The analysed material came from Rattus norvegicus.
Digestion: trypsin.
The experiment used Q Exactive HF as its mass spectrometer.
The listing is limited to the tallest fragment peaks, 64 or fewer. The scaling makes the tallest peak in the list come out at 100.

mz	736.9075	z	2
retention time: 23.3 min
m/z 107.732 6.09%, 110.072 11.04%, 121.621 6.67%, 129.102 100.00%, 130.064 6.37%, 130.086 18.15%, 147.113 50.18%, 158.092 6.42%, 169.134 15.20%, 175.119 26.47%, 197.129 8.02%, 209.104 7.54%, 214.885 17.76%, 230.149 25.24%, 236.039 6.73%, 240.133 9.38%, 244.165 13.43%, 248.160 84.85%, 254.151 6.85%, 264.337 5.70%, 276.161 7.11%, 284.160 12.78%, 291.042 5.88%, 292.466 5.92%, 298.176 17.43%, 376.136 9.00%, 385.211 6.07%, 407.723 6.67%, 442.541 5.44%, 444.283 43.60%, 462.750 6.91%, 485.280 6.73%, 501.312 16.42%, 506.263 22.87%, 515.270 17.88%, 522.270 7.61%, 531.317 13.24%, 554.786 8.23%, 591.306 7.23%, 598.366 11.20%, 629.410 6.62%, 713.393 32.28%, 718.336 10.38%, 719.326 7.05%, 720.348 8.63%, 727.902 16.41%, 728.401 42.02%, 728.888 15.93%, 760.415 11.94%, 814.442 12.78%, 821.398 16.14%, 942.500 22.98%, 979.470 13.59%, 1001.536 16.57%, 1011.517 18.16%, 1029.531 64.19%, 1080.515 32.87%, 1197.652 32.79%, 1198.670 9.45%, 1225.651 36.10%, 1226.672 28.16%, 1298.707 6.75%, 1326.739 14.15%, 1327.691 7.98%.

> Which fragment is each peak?
- 147.11: y_1 +K
- 248.16: y_2 +T
- 444.28: y_4 +PV
- 531.32: y_5 +S
- 760.42: y_7 +TQ
- 485.28: b_4
- 598.37: b_5 +L
- 713.39: b_6 +D
- 814.44: b_7 +T
- 407.72: b_7++
- 942.50: b_8 +Q
- 1029.53: b_9 +S
- 515.27: b_9++
- 1225.65: b_11 +PV
- 129.10: y_1-H2O
- 130.09: y_1-NH3
- 230.15: y_2-H2O
- 462.75: b_8-H2O++
- 1011.52: b_9-H2O
- 506.26: b_9-H2O++
- 554.79: b_10-H2O++
- 1001.54: a_9
- 1197.65: a_11
- 727.90: prec-H2O++
- 169.13: internal PV-CO
- 197.13: internal PV
- 284.16: internal SPV
- 298.18: internal PVT

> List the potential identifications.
{"RISQLDTQSPVTK": "near certain"}

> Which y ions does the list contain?
y1, y2, y4, y5 and y7.